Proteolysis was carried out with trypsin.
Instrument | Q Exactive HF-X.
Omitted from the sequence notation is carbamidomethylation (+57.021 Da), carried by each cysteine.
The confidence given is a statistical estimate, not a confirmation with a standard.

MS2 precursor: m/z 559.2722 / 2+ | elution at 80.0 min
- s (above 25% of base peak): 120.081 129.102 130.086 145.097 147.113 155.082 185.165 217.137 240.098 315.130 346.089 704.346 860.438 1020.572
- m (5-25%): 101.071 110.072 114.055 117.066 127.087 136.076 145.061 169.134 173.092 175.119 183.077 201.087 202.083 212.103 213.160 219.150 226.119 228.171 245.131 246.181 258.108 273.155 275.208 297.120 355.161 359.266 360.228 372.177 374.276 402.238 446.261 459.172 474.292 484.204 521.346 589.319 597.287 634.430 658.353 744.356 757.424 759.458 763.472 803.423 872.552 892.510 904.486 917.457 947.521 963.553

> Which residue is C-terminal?
K, that is, lysine.

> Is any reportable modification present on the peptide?
Yes, report acetylation on the N-terminus.

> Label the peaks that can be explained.
147.11 y1+
246.18 y2+
359.27 y3+
474.29 y4+
589.32 y5+
704.35 y6+
860.44 y8+
917.46 y9+
114.06 b1+
201.09 b2+
258.11 b3+
315.13 b4+
129.10 y1-H2O+
130.09 y1-NH3+
228.17 y2-H2O+
183.08 b2-H2O+
240.10 b3-H2O+
297.12 b4-H2O+
173.09 a2+
202.08 int. SGG
346.09 int. DDD
459.17 int. DDDL

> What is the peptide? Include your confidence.
(ac)-ASGGVDDDLVK, probability 99%
Probable co-eluting peptide: VIFVVGGPGSGK, 2+, precursor 558.82. Ions: b2+ 213.16, b3+ 360.23, y8+ 658.35, y9+ 757.42, y10+ 904.49